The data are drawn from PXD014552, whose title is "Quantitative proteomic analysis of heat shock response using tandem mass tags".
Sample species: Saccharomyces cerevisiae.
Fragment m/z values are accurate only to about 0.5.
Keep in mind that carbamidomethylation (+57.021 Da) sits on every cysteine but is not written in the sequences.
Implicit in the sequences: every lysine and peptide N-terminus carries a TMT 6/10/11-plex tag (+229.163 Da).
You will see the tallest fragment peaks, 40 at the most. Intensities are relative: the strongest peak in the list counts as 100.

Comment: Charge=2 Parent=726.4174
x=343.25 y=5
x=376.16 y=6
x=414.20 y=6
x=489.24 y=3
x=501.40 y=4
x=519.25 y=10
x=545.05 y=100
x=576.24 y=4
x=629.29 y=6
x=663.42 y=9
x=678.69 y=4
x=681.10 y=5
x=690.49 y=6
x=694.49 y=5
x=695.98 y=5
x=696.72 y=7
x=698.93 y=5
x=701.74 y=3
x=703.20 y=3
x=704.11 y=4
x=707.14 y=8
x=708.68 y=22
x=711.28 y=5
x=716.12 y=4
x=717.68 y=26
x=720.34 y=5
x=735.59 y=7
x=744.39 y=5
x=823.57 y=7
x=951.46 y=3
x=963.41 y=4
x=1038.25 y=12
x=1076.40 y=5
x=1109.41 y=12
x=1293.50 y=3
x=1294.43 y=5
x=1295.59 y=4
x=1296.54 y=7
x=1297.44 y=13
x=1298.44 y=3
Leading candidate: LASQCSSIK
Conf.: high
Runners-up: none
PTMs: only the fixed ones | Chemical formula: C56[13C]8H112N14[15N]2O19S
Matched peaks: 343.25 b1; 376.16 y1; 414.20 b2; 489.24 y2; 501.40 b3; 576.24 y3; 629.29 b4; 663.42 y4; 951.46 y6; 963.41 b7; 1038.25 y7; 1076.40 b8; 1109.41 y8